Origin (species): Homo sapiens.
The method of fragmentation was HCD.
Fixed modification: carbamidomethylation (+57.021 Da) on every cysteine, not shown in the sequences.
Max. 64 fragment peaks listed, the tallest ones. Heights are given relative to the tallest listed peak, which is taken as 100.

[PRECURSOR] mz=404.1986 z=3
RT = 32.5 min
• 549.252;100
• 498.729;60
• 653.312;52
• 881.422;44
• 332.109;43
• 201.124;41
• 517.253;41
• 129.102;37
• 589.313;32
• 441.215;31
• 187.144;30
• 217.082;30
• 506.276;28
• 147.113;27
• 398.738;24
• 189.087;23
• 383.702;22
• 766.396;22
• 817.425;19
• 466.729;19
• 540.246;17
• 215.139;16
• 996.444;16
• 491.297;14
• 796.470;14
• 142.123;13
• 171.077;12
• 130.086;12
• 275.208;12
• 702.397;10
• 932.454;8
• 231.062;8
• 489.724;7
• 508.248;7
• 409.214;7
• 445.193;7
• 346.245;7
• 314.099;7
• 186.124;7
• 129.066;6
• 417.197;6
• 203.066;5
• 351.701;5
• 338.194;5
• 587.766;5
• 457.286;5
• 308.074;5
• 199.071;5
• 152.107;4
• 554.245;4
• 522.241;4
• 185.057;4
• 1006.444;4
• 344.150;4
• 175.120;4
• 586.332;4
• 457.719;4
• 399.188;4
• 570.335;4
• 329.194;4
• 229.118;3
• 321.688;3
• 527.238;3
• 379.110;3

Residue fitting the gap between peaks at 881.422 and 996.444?
They sit 115.022 apart, and that matches aspartate (D) (residue mass 115.027).

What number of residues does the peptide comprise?
It contains 10 residues.

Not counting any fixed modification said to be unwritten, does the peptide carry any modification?
Yes, the peptide is modified: oxidation on M6.

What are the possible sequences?
1. ITDDIM[Oxidation]CAKK 0.99

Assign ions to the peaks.
129.102 -> y1-18; 130.086 -> y1-17; 147.113 -> y1; 187.144 -> a2; 189.087 -> internal TD-28; 199.071 -> internal TD-18; 201.124 -> internal DI-28; 203.066 -> internal DD-28; 215.139 -> b2; 217.082 -> internal TD; 229.118 -> internal DI; 231.062 -> internal DD; 275.208 -> y2; 308.074 -> internal M[Oxidation]C; 314.099 -> internal TDD-18; 332.109 -> internal TDD; 346.245 -> y3; 351.701 -> y6-64^2; 379.110 -> internal M[Oxidation]CA; 383.702 -> y6^2; 409.214 -> y7-64^2; 417.197 -> a4; 441.215 -> y7^2; 445.193 -> b4; 466.729 -> y8-64^2; 489.724 -> y8-18^2; 498.729 -> y8^2; 506.276 -> y4; 517.253 -> y9-64^2; 540.246 -> y9-18^2; 549.252 -> y9^2; 589.313 -> y5-64; 653.312 -> y5; 702.397 -> y6-64; 766.396 -> y6; 817.425 -> y7-64; 881.422 -> y7; 932.454 -> y8-64; 996.444 -> y8

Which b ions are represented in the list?
b2 and b4.

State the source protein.
Alpha-lactalbumin (LALBA, P00709), residues 104 to 113.

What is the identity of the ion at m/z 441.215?
m/z 441.215: y7^2, the last 7 residues (DIMCAKK), charge 2+.